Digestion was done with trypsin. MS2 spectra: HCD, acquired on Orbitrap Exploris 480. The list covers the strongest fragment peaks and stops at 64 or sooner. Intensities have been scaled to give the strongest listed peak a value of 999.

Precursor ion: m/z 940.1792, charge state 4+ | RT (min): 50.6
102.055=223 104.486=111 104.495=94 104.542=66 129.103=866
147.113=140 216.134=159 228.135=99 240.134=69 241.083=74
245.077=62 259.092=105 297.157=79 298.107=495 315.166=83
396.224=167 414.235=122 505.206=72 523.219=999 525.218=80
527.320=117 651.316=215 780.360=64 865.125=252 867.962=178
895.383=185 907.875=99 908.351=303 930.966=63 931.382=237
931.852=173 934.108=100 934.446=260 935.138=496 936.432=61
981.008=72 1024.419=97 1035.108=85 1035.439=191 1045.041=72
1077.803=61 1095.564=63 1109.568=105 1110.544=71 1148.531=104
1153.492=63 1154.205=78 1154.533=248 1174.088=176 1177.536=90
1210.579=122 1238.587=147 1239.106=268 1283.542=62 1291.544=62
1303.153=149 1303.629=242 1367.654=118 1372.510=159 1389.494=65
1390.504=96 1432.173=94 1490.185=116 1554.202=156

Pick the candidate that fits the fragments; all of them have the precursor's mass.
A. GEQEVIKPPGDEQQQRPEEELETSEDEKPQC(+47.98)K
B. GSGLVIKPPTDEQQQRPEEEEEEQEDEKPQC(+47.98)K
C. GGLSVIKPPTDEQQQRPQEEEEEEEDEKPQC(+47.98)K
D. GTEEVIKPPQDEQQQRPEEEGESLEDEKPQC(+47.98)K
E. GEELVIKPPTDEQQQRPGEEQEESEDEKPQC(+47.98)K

Selected: C, GGLSVIKPPTDEQQQRPQEEEEEEEDEKPQC(+47.98)K.

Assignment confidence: 90%
Fragment assignments: y(1) +K = 147.113, y(2) +C(+47.98) = 298.107, y(4) +PQ = 523.219, y(5) +K = 651.316, y(6) +E = 780.360, y(7) +D = 895.383, y(8) +E = 1024.419, y(25)³⁺ = 1035.108, y(26)³⁺ +K = 1077.803, y(28)³⁺ +VI = 1148.531, y(29)³⁺ +S = 1177.536, b(3) +GGL = 228.135, b(4) +S = 315.166, b(5) +V = 414.235, b(6) +I = 527.320, b(16)²⁺ = 867.962, b(19)²⁺ +PQE = 1045.041, b(20)²⁺ +E = 1109.568, b(21)²⁺ +E = 1174.088, b(24)²⁺ +EEE = 1367.654, b(25)²⁺ +E = 1432.173, b(27)²⁺ +DE = 1554.202, b(30)³⁺ +KPQ = 1154.205, y(1)-H2O = 129.103, y(4)-H2O = 505.206, b(4)-H2O = 297.157, b(5)-H2O = 396.224, EE-H2O internal = 241.083, DE internal = 245.077, EE internal = 259.092, immonium E = 102.055, y(25)³⁺ 13C = 1035.439, b(30)³⁺ 13C = 1154.533